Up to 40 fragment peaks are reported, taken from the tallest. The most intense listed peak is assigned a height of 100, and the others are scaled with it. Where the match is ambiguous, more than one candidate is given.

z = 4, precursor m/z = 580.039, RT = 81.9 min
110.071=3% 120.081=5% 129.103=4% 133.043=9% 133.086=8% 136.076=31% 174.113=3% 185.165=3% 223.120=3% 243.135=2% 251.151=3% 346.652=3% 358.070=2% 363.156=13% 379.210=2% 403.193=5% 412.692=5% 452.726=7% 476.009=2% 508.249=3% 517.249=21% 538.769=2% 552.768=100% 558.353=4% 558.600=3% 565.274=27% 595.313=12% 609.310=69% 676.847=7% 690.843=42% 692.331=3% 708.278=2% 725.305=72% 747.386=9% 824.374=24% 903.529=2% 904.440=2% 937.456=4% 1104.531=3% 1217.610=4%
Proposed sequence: HLC(cam)GSHLVEALYLVC(cam)GERGF, 0.99
Modifications: carbamidomethylation on C3 and carbamidomethylation on C15
Share of listed intensity explained: 88%
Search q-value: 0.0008
Explained peaks: 110.07 is immonium H, 120.08 is immonium F, 133.04 is immonium C(cam), 136.08 is immonium Y, 251.15 is b2, 346.65 is b6 2+, 363.16 is y6 2+, 379.21 is y3, 403.19 is b7 2+, 412.69 is y7 2+, 452.73 is b8 2+, 508.25 is y4, 517.25 is b9 2+, 552.77 is b10 2+, 565.27 is y5, 609.31 is b11 2+, 690.84 is b12 2+, 708.28 is y6-NH3, 725.31 is y6, 747.39 is b13 2+, 824.37 is y7, 904.44 is b8, 937.46 is y8, 1104.53 is b10, 1217.61 is b11

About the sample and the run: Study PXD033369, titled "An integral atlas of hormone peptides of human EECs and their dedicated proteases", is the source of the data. The analysed material came from Homo sapiens. Conditions of this sample: genotype: wild type. The peptides under study were measured in the absence of a protease digestion step. The instrument was Orbitrap Exploris 480.